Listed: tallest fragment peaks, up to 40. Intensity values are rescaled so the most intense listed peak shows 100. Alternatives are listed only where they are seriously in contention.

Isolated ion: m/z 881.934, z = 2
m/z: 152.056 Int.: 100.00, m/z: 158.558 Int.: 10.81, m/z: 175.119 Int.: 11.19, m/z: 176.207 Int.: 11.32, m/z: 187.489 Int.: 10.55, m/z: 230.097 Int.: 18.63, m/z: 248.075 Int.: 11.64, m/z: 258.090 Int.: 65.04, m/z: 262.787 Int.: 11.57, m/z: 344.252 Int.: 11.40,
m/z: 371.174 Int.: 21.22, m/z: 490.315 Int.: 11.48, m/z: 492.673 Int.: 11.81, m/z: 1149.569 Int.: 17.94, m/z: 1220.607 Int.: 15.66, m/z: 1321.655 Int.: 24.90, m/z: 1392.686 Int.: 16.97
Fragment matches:
175.119 → y1 +R
1149.569 → y9
1220.607 → y10 +A
1321.655 → y11 +T
1392.686 → y12 +A
258.090 → b2 +PC[Carbamidomethyl]
371.174 → b3 +L
230.097 → a2
Possible identities:
#1 PC[Carbamidomethyl]LATAMTWVETNLR (probable, 90%)
Modified residues: carbamidomethylation on C2; Share of listed intensity explained: 50%; Backbone bonds with an ion: 6 of 14; Protein: Acetyl-CoA carboxylase (pod-2, H2L0M0)

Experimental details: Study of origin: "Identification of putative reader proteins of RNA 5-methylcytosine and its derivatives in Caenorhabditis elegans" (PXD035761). The sample was taken from Caenorhabditis elegans. Experimental condition: material: whole worm lysate, RNA bait pulldown; time: gravid adult; medium: NGM plates with E. coli HB101. The digestion used trypsin. Analysis was carried out on Q Exactive. The software merged each recognised isotope cluster into one peak at charge 1.